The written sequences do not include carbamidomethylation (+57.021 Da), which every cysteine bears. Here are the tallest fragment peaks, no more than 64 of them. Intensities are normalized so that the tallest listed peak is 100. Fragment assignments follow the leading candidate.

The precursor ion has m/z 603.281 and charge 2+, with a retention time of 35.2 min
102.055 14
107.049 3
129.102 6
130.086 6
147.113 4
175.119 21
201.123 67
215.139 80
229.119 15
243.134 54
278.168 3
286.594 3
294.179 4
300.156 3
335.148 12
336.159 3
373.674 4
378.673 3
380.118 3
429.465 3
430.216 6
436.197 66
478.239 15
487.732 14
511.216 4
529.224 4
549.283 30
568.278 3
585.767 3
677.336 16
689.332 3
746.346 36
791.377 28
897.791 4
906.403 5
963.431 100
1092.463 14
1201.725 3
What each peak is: {"175.119": "y1 +R", "335.148": "y2 +C", "436.197": "y3 +T", "549.283": "y4 +I", "677.336": "y5 +Q", "791.377": "y6 +N", "906.403": "y7 +D", "963.431": "y8 +G", "1092.463": "y9 +E", "243.134": "b2 +LE", "300.156": "b3 +G", "529.224": "b5 +DN", "511.216": "b5-18", "215.139": "a2", "102.055": "immonium E"}
Possible identities:
  LEGDNQITCR	0.99
PTMs: only the fixed ones | Intensity explained: 68% | Observed mass: 1204.547 Da

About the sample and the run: Sample origin: Macaca mulatta. CSF (50 µL) digested with LysC and trypsin by FASP, desalted on C18 STAGE tips. 1 µg peptides on EASY-nLC 1000, 50 cm C18 column, 270 min gradient, Q Exactive, top 10 fragmentation, label-free quantification. Enzyme used for proteolysis: trypsin. Mass spectrometer Q Exactive, fragmentation HCD.